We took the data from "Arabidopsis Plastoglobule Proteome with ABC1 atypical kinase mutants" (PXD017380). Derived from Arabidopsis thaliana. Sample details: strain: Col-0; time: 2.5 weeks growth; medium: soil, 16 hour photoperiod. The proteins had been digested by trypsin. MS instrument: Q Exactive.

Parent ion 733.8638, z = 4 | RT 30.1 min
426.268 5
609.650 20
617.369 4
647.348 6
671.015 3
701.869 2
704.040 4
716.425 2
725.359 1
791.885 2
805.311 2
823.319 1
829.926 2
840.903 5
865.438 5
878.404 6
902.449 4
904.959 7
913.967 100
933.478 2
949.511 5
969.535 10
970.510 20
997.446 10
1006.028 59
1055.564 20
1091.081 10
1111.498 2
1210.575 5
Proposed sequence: GGSTGYDNAVALPAGGRGDEEELVKENVK 0.90
PTMs: none
Share of listed intensity explained: 81%
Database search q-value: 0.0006
Species: Arabidopsis thaliana
Measured neutral mass: 2931.426 Da
Order taken from the database: G1-N8, G15-L23, K25-K29
Explained peaks: 617.37 -> y(5), 716.43 -> y(6), 829.93 -> y(15)++, 865.44 -> y(16)++, 913.97 -> y(17)++, 609.65 -> y(17)+++, 970.51 -> y(18)++, 647.35 -> y(18)+++, 1006.03 -> y(19)++, 671.02 -> y(19)+++, 1055.56 -> y(20)++, 704.04 -> y(20)+++, 1091.08 -> y(21)++, 823.32 -> b(9), 904.96 -> y(17)-H2O++, 805.31 -> b(9)-H2O